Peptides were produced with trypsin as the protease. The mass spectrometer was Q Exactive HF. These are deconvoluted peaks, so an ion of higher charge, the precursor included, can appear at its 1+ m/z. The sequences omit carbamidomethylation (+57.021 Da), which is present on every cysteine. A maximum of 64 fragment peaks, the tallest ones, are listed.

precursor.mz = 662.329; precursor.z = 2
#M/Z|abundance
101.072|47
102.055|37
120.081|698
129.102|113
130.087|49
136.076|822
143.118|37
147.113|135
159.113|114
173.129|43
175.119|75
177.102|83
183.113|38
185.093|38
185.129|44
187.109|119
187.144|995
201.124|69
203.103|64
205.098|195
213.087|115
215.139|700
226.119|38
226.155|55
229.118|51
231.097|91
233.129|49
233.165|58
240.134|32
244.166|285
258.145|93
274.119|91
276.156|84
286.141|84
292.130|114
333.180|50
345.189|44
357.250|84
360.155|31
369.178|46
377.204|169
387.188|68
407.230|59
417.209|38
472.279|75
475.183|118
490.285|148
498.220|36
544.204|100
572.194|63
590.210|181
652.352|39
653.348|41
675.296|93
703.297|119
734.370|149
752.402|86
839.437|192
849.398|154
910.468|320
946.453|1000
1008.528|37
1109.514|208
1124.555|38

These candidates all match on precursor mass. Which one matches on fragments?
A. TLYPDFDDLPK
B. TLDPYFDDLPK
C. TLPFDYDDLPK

A, TLYPDFDDLPK. The number of matched b and y ions is 9 for A, 7 for B and 6 for C.

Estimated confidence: 0.99
Fragment assignments:
120.081,imm F
129.102,y1-H2O
130.087,y1-NH3
136.076,imm Y
147.113,y1
185.093,PD-CO internal
187.144,a2
201.124,DL-CO internal
213.087,PD internal
215.139,b2
226.155,y2-H2O
229.118,DL internal
244.166,y2
357.250,y3
360.155,PDF internal
472.279,y4
475.183,PDFD internal
590.210,PDFDD internal
703.297,PDFDDL internal
734.370,y6
849.398,y7
946.453,y8
1109.514,y9